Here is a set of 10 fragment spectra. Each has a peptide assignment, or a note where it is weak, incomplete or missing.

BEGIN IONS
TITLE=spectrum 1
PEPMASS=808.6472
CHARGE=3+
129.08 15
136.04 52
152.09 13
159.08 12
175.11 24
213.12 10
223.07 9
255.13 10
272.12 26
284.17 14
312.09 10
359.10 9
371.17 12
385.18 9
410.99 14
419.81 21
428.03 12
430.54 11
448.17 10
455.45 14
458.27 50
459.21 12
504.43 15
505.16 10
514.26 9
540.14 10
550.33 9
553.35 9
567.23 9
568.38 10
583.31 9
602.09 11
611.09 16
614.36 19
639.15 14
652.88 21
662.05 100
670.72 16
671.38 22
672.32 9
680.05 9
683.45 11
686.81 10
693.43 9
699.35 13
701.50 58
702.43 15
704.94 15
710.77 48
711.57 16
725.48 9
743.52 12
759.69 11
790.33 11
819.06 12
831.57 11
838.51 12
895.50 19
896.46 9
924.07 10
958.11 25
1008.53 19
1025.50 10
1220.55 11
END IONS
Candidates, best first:
  T(ph)NSS(ph)DSERS(ph)PDLGHSTQIPR - 0.40
  T(ph)NS(ph)SDSERS(ph)PDLGHSTQIPR - 0.25
  TNS(ph)S(ph)DSERS(ph)PDLGHSTQIPR - 0.15
  T(ph)NSS(ph)DS(ph)ERSPDLGHSTQIPR - 0.05
Matched peaks, assuming the first:
ion	m/z
y1+ +R	175.11
y2+ +P	272.12
y3+ +I	385.18
y5+ +TQ	614.36
y6+ +S	701.50
y7+ +H	838.51
y7++	419.81
y8+ +G	895.50
y9+ +L	1008.53
y11+ +PD	1220.55
y11++	611.09
y18+++	710.77
y2-NH3+	255.13
y15-H3PO4++	831.57
b5-H3PO4+	567.23
y6+ M+1	702.43
y8+ M+1	896.46

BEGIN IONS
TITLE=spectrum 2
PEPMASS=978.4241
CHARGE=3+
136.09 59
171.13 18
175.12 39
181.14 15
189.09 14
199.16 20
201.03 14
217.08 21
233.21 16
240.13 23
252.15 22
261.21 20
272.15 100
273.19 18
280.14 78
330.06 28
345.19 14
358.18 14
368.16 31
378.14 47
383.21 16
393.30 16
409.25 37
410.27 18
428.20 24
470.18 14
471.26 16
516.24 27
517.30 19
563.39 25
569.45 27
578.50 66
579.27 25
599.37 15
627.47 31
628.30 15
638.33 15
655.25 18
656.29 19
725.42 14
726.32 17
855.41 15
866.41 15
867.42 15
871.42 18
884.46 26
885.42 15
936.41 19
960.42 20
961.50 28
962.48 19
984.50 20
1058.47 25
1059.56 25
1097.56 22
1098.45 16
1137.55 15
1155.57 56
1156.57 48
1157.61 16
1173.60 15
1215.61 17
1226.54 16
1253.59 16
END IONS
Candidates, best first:
  S(ph)PLLSASHSGNVT(ph)PTAPPYLQESS(ph)PR - 0.75
  S(ph)PLLSASHSGNVT(ph)PTAPPYLQES(ph)SPR - 0.10
  S(ph)PLLSASHSGNVTPT(ph)APPYLQESS(ph)PR - 0.10
Matched peaks, assuming the first:
ion	m/z
y1+ +R	175.12
y2+ +P	272.15
y5+ +ESS(ph)	655.25
y9+	1156.57
y10+ +P	1253.59
y10++	627.47
b3+ +S(ph)PL	378.14
b9+	960.42
y3-H3PO4++	171.13
y8-H3PO4+	961.50
y9-H3PO4+	1058.47
b3-H3PO4+	280.14
b4-H3PO4+	393.30
b8-H2O+	855.41
y4-H3PO4+ or b8-H2O++	428.20
b7-H3PO4+ or y5-NH3+	638.33
y10-H3PO4+ or b22-H3PO4++	1155.57
immonium Y	136.09
y8-H3PO4+ M+1	962.48
y9+ M+1	1157.61

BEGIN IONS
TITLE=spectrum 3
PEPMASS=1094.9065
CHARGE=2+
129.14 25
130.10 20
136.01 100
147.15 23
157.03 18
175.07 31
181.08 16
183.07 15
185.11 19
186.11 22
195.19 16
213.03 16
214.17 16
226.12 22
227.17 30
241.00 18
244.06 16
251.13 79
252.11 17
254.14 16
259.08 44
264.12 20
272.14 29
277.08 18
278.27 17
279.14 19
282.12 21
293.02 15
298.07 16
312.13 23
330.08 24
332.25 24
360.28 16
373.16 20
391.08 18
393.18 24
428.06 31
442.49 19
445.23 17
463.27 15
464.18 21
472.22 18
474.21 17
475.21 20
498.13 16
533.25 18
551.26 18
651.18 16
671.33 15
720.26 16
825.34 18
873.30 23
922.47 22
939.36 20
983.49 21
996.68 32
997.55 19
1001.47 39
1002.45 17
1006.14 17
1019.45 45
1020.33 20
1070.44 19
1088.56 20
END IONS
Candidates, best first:
  DYNASAS(ph)TIS(ph)PPSSMEEDK - 0.50
  DYNASAST(ph)IS(ph)PPSSMEEDK - 0.25
  DYNAS(ph)ASTIS(ph)PPSSMEEDK - 0.15
Matched peaks, assuming the first:
ion	m/z
y1+ +K	147.15
y3+ +ED	391.08
y5+ +ME	651.18
y7+ +SS	825.34
y8+ +P	922.47
y9+ +P	1019.45
b2+ +DY	279.14
b3+ +N	393.18
b4+ +A	464.18
b5+ +S	551.26
y1-H2O+	129.14
y3-H2O+	373.16
y10-H3PO4+	1088.56
b5-H2O+	533.25
b8-NH3+	873.30
a2+	251.13
immonium Y	136.01
y9+ M+1	1020.33

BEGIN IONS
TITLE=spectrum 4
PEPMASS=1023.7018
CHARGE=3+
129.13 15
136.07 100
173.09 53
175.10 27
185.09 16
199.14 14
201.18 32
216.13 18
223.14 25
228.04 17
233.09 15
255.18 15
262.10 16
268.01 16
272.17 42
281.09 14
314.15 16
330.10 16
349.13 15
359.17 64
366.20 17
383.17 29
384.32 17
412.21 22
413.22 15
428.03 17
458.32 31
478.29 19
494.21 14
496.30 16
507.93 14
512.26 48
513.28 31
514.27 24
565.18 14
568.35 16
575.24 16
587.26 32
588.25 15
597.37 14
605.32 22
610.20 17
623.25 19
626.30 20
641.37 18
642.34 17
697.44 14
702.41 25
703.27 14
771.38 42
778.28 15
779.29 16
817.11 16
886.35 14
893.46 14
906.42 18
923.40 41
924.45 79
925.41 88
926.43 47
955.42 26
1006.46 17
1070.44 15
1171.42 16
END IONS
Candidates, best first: none found

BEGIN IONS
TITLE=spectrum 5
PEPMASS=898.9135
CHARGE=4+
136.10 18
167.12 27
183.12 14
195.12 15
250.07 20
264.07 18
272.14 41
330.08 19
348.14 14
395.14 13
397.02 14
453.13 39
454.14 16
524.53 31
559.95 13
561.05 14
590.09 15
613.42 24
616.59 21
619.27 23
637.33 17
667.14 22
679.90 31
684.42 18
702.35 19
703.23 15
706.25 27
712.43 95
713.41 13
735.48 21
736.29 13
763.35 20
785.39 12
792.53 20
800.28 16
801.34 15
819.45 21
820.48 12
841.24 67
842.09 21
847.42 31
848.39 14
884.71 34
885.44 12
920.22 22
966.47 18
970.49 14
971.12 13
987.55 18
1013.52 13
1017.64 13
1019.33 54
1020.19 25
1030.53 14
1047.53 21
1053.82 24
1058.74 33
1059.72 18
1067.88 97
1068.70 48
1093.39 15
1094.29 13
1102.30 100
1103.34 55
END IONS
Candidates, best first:
  T(ph)PS(ph)PPEEPSPLPS(ph)PTASPNHTLAPASPAPVRPR - 0.60
  T(ph)PS(ph)PPEEPS(ph)PLPSPTASPNHTLAPASPAPVRPR - 0.25
  TPS(ph)PPEEPS(ph)PLPS(ph)PTASPNHTLAPASPAPVRPR - 0.05
Matched peaks, assuming the first:
ion	m/z
y2+ +PR	272.14
y7+	792.53
y7++	397.02
y10+ +PAS	1047.53
y10++	524.53
y11++ +A	559.95
y12++ +L	616.59
y13++ +T	667.14
y16++ +PNH	841.24
y17++ +S	884.71
y18++ +A	920.22
y19++ +T	970.49
y20++ +P	1019.33
y20+++	679.90
y10-NH3+	1030.53
b7-H3PO4+	800.28
b19-H3PO4++	1013.52
b3-H3PO4+ or y6++	348.14
y22-H3PO4++ or y21++	1102.30

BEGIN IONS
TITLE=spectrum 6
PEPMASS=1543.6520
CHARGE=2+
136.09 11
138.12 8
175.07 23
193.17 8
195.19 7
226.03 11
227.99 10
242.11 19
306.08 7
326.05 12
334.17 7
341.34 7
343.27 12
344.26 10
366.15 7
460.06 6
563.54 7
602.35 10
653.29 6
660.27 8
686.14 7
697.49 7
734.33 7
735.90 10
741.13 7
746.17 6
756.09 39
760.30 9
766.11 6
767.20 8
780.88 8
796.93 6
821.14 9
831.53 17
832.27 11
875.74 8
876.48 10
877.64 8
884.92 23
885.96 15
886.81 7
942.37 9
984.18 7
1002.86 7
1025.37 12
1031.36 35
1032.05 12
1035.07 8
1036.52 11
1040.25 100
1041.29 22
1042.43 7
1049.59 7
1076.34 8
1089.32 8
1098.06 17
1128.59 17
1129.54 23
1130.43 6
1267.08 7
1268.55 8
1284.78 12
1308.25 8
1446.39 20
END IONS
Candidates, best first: unassigned

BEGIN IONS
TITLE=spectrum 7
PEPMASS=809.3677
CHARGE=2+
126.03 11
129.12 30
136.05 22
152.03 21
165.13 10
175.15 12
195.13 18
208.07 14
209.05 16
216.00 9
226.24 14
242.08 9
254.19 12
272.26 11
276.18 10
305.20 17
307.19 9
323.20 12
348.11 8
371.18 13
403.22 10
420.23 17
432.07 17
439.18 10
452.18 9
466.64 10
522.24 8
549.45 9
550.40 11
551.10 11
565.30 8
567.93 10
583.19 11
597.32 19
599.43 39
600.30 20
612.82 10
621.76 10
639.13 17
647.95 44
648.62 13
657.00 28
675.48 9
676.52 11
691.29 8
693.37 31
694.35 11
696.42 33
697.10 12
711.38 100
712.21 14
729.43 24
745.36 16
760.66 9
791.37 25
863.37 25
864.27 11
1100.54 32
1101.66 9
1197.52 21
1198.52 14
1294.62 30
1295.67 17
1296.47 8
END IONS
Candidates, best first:
  KPPPPAS(ph)PGSSDSSAR - 0.90
Matched peaks:
ion	m/z
y1+ +R	175.15
y9+	863.37
y15++	745.36
b2+ +KP	226.24
b3+ +P	323.20
y7-H2O+	691.29
y13-H3PO4+	1197.52
y13-H3PO4++	599.43
y14-H3PO4+	1294.62
y14-H3PO4++	647.95
y15-H3PO4++	696.42
b2-H2O+	208.07
b2-NH3+	209.05
b3-H2O+	305.20
b4-NH3+ or y4-NH3+	403.22
y4+ or b4+	420.23
y12-H3PO4+ or b12-H3PO4+	1100.54
y12+ or b12+	1198.52
parent-H3PO4++	760.66
y9+ M+1	864.27

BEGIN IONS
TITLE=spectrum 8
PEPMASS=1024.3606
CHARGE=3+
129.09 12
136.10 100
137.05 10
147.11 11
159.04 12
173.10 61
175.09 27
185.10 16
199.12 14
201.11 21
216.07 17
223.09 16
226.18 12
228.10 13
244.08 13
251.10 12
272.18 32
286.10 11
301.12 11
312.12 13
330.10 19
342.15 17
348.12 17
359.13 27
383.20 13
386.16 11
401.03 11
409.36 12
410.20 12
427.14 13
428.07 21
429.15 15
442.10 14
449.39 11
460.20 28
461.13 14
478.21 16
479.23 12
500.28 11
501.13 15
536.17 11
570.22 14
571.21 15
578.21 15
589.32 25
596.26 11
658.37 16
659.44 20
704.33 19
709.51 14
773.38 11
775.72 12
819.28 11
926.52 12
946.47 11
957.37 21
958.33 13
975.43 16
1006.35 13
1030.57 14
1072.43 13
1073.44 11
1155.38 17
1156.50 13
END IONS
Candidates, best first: unidentified

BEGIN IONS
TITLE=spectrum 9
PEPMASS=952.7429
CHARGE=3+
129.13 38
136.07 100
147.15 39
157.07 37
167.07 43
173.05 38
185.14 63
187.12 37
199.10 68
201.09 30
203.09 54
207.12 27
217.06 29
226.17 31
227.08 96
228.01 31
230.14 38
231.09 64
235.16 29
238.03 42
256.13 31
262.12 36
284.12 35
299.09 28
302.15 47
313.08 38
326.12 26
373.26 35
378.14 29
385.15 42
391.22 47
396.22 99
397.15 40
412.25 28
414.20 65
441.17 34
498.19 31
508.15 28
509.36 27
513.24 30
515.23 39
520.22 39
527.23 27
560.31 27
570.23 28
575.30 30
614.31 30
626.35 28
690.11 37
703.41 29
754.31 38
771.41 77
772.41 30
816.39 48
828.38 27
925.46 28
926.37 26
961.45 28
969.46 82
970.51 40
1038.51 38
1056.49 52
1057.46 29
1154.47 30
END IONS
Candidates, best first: no reliable match

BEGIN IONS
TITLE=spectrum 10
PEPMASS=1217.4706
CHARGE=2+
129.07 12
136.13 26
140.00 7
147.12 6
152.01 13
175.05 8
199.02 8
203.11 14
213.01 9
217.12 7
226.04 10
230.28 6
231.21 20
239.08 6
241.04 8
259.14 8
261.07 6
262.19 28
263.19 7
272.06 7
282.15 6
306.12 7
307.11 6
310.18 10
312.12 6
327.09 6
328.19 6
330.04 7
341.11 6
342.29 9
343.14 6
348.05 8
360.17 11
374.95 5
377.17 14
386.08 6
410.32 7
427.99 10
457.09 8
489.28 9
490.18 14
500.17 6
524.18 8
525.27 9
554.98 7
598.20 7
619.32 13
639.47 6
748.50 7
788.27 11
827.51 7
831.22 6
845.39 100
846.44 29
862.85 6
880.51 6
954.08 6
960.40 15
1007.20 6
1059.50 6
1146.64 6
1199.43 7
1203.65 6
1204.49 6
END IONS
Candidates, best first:
  TEEESETES(ph)EGSVDPEELDSR - 0.50
  TEEESET(ph)ESEGSVDPEELDSR - 0.30
  TEEES(ph)ETESEGSVDPEELDSR - 0.15
Matched peaks, assuming the first:
ion	m/z
y1+ +R	175.05
y2+ +S	262.19
y3+ +D	377.17
y4+ +L	490.18
y5+ +E	619.32
y6+ +E	748.50
y7+ +P	845.39
y8+ +D	960.40
y9+ +V	1059.50
y10+ +S	1146.64
y11+ +G	1203.65
b2+ +TE	231.21
b3+ +E	360.17
b4+ +E	489.28
b2-H2O+	213.01
b7-H2O+	788.27
a2+	203.11
y7+ M+1	846.44
y11+ M+1	1204.49

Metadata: The sample comes from Mus musculus. MS/MS acquired on Orbitrap Fusion Lumos. Fragment tolerance: 0.5 m/z.